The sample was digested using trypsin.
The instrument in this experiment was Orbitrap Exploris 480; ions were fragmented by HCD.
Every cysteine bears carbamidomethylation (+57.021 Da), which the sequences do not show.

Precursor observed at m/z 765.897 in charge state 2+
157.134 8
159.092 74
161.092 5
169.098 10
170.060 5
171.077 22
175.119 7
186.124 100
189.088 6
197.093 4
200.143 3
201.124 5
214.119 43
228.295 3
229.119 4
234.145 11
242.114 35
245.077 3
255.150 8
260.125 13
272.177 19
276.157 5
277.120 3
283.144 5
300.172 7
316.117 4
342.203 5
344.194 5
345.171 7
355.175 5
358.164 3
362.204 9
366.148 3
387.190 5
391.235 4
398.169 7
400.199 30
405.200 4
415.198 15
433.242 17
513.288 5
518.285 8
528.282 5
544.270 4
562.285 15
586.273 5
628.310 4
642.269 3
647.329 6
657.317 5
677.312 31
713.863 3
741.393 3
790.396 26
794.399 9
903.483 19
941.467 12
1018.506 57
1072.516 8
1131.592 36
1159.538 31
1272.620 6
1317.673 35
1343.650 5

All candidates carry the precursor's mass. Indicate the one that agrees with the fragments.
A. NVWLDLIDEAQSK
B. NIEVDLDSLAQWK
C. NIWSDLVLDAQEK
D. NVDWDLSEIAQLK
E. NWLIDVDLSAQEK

A; NVWLDLIDEAQSK.

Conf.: firm, 99%
Fragment matches: {"234.145": "y2+ +SK", "362.204": "y3+ +Q", "433.242": "y4+ +A", "562.285": "y5+ +E", "677.312": "y6+ +D", "790.396": "y7+ +I", "903.483": "y8+ +L", "1018.506": "y9+ +D", "1131.592": "y10+ +L", "1317.673": "y11+ +W", "214.119": "b2+ +NV", "400.199": "b3+ +W", "513.288": "b4+ +L", "628.310": "b5+ +D", "741.393": "b6+ +L", "344.194": "y3-H2O+", "544.270": "y5-H2O+", "387.190": "y7-NH3++", "197.093": "b2-NH3+", "186.124": "a2+", "201.124": "LD-CO internal", "229.119": "LD internal", "245.077": "DE internal", "272.177": "WL-CO internal", "300.172": "WL internal", "316.117": "DEA internal", "342.203": "LDL internal", "358.164": "IDE internal", "415.198": "WLD internal", "528.282": "WLDL internal", "159.092": "imm(W)"}
Apparently also in the isolation window: STAISMFFELEEK/2 at m/z 766.37, with b2+ 189.088, b3+ 260.125, y2+ 276.157, y3+ 405.200, y4+ 518.285, y5+ 647.329, y6+ 794.399, y7+ 941.467, y9+ 1159.538, y10+ 1272.620, y11+ 1343.650